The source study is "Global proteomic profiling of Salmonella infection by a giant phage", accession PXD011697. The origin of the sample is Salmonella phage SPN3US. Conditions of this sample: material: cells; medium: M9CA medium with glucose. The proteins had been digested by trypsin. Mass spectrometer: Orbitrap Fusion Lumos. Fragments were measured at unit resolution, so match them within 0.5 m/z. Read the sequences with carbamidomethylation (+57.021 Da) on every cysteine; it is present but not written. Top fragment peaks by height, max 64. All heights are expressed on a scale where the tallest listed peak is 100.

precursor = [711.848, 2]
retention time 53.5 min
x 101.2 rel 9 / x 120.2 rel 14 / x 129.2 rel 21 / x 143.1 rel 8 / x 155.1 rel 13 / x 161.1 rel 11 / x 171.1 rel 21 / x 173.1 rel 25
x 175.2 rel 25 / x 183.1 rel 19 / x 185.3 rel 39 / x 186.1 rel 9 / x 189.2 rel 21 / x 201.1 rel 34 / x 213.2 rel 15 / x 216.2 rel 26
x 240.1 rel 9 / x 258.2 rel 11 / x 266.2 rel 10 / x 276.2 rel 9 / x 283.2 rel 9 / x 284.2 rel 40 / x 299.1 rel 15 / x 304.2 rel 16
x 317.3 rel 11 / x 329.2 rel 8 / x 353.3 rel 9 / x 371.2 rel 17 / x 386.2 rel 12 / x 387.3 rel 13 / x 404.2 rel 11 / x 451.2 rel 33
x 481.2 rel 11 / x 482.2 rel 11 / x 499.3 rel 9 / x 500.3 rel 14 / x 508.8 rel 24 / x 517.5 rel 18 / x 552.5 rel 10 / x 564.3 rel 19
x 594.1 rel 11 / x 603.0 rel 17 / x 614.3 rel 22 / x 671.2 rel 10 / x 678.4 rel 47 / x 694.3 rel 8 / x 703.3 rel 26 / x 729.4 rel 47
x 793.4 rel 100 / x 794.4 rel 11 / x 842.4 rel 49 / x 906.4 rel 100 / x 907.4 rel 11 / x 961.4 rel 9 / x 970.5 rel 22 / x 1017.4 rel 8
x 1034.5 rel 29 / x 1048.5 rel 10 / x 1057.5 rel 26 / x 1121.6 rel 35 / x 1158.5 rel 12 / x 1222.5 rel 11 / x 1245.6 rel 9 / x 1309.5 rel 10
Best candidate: ISTSQLDNIM(+15.99)ER [0.99]
Molecular formula: C57H99N17O23S
Bonds covered: 11 of 11
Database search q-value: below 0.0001
Species: Salmonella phage
Neutral mass: 1421.681 Da
Stretches of unproven order: none
Ion assignments:
173.1  a2
175.2  y1
183.1  b2-H2O
201.1  b2
284.2  b3-H2O
304.2  y2
371.2  b4-H2O
451.2  y3
499.3  b5-H2O
500.3  b5-NH3
517.5  b5
564.3  y4
678.4  y5
793.4  y6
794.4  y6 M+1
842.4  b8-NH3
906.4  y7
907.4  y7 M+1
1034.5  y8
1121.6  y9
1222.5  y10
1309.5  y11